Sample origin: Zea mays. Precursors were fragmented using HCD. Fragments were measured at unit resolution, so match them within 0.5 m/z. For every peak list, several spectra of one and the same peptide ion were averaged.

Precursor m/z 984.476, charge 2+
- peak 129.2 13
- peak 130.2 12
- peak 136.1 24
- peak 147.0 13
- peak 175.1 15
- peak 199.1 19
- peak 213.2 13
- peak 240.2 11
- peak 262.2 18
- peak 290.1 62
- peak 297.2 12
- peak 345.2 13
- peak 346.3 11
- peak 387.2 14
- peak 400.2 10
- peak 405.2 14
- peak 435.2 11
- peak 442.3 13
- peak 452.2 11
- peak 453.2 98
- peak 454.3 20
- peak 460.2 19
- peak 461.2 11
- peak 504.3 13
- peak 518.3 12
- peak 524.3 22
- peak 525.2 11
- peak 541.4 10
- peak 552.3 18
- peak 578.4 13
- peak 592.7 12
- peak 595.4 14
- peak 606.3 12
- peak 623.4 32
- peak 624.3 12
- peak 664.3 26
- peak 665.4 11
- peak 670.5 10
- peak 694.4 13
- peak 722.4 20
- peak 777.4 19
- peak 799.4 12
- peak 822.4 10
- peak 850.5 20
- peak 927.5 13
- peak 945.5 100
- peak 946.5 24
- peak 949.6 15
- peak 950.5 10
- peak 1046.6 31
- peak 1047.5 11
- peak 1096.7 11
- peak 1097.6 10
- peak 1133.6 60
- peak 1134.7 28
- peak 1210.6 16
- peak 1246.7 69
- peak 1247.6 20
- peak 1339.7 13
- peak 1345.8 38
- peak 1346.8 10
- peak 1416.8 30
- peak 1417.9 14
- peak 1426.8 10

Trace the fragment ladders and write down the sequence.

The precursor, m/z 984.476 with charge state 2+, has neutral mass 1966.937 Da.

y series, C-terminal residue first, counted from water plus a proton (19.018):
y1 147.0: +128.0 = K/Q
y3 405.2: +258.2 = perhaps E + E
y4 504.3: +99.1 = V
y 664.3: +160.0 = a gap that fits C + G (order open)
y 777.4: +113.1 = L/I
y 945.5: +168.1 = a gap that fits A + P (order open)
y 1046.6: +101.1 = T
y 1133.6: +87.0 = S
y 1246.7: +113.1 = L/I
y 1345.8: +99.1 = V
y 1416.8: +71.0 = A
Remaining mass between the last y ion and MH+: 551.1 = a gap of unknown composition

Series: b; read from: N-terminus; start: a proton (1.007):
b2 290.1: +289.1 = a gap that fits C + W (order open)
b3 453.2: +163.1 = Y
b4 552.3: +99.1 = V
b5 623.4: +71.1 = A
b6 722.4: +99.0 = V

Together the steps give {289.1}YVAVLST{168.1}L{160.0}V{258.2}(K/Q), with each open stretch written as its mass. L stands for leucine or isoleucine, which have the same mass.

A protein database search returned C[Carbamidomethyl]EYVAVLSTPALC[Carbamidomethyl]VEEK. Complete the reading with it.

289.1 = C[Carbamidomethyl]E (calculated 289.073)
168.1 = PA (calculated 168.090)
160.0 = C[Carbamidomethyl] (calculated 160.031)
258.2 = EE (calculated 258.085)
Calculated mass 1966.938 Da; observed 1966.937 Da.

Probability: 99%
Matched peaks: 129.2 is y1-H2O | 136.1 is imm. Y | 147.0 is y1 | 262.2 is a2 | 290.1 is b2 | 387.2 is y3-H2O | 405.2 is y3 | 435.2 is b3-H2O | 453.2 is b3 | 454.3 is b3 isotope | 504.3 is y4 | 524.3 is a4 | 552.3 is b4 | 595.4 is a5 | 623.4 is b5 | 624.3 is b5 isotope | 664.3 is y5 | 665.4 is y5 isotope | 694.4 is a6 | 722.4 is b6 | 777.4 is y6 | 927.5 is y8-H2O | 945.5 is y8 | 946.5 is y8 isotope | 1046.6 is y9 | 1047.5 is y9 isotope | 1133.6 is y10 | 1134.7 is y10 isotope | 1246.7 is y11 | 1247.6 is y11 isotope | 1345.8 is y12 | 1346.8 is y12 isotope | 1416.8 is y13 | 1417.9 is y13 isotope